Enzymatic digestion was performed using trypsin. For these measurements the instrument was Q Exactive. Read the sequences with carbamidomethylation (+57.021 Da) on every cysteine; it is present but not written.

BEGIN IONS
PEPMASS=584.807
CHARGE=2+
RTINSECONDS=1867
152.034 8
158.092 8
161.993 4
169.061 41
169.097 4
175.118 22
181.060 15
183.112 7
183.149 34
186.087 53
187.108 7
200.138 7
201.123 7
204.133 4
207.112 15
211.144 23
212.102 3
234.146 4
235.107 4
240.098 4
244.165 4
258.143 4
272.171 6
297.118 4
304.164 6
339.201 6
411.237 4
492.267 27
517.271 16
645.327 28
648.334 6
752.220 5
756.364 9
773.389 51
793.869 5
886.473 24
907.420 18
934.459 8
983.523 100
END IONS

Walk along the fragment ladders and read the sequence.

The neutral mass of the precursor (m/z 584.807, 2+) is 1167.599 Da.

For the y series, read from the C-terminus and start from water plus a proton (19.018):
y1 175.118: +156.100 = R
y2 304.164: +129.046 = E
y4 517.271: +213.107 = possibly G + R, or N + V
y5 645.327: +128.056 = Q
y6 773.389: +128.062 = Q
y7 886.473: +113.084 = L/I
y8 983.523: +97.050 = P
From the last y ion to the intact peptide (MH+): 185.08 = possibly A + N, or G + Q

Result: [185.08]PLQQ[213.107]ER, incomplete where a mass is shown. Each L may be isoleucine.

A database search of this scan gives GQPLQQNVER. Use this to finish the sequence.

Gap 185.08 -> GQ (185.080)
Gap 213.107 -> NV (213.111)
Whole peptide: calculated 1167.600 Da, measured 1167.599.

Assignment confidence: 0.99
Labelled peaks:
158.092 → a2
169.061 → b2-17
175.118 → y1
183.149 → internal PL-28
186.087 → b2
211.144 → internal PL
304.164 → y2
339.201 → internal QPL
492.267 → y8^2
517.271 → y4
645.327 → y5
756.364 → y6-17
773.389 → y6
886.473 → y7
983.523 → y8